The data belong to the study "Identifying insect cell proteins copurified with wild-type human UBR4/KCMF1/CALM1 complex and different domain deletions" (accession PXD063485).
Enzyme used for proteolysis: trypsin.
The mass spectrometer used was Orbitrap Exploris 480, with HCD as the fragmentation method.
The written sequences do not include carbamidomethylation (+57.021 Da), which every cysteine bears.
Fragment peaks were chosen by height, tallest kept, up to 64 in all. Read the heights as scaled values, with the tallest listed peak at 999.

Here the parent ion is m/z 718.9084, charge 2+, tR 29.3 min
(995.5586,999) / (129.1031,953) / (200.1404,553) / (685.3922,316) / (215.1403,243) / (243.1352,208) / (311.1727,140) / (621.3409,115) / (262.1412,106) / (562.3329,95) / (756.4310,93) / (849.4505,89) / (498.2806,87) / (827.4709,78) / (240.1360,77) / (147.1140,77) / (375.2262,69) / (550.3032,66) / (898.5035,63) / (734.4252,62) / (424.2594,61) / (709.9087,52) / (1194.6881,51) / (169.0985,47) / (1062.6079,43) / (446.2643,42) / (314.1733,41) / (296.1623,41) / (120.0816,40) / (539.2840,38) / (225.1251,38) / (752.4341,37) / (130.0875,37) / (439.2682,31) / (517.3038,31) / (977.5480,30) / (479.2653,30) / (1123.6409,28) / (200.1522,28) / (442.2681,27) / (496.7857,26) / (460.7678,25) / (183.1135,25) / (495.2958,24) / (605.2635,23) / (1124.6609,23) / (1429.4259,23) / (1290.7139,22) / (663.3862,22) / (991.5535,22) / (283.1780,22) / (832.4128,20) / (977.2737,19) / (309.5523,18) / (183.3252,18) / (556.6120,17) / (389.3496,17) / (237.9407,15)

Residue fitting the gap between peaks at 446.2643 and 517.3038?
Spacing 71.0395 -> alanine (A), residue mass 71.0371.

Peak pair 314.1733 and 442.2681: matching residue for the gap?
The observed gap, 128.0948, agrees with the residue mass of lysine (K), 128.0950.

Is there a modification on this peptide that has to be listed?
No, there is none to report.

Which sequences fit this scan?
EIAKPAAAPAAALDK 0.99

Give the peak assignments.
[(129.10, "y1-H2O"), (130.09, "y1-NH3"), (147.11, "y1"), (169.10, "int(PA)"), (200.14, "int(AK)"), (215.14, "a2"), (225.13, "b2-H2O"), (240.14, "int(PAA)"), (243.14, "b2"), (262.14, "y2"), (296.16, "b3-H2O"), (311.17, "int(PAAA)"), (314.17, "b3"), (375.23, "y3"), (424.26, "b4-H2O"), (442.27, "b4"), (446.26, "y4"), (460.77, "b10²⁺"), (479.27, "int(PAAAPA)"), (498.28, "y11²⁺"), (517.30, "y5"), (539.28, "int(PAAALD)"), (562.33, "y12²⁺"), (663.39, "b7-H2O"), (685.39, "y7"), (709.91, "prec-H2O²⁺"), (734.43, "b8-H2O"), (752.43, "b8"), (756.43, "y8"), (827.47, "y9"), (898.50, "y10"), (977.55, "y11-H2O"), (991.55, "b11"), (995.56, "y11"), (1062.61, "b12"), (1194.69, "y13"), (1290.71, "b14")]

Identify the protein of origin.
Uncharacterized abhydrolase domain-containing protein DDB_G0269086-like (LOC113499605, A0A7E5W617), residues 395 to 409.

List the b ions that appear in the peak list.
b2, b3, b4, b8, b10, b11, b12 and b14.

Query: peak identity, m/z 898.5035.
Peak at m/z 898.5035, assigned y10: the last 10 residues (AAAPAAALDK), charge 1+.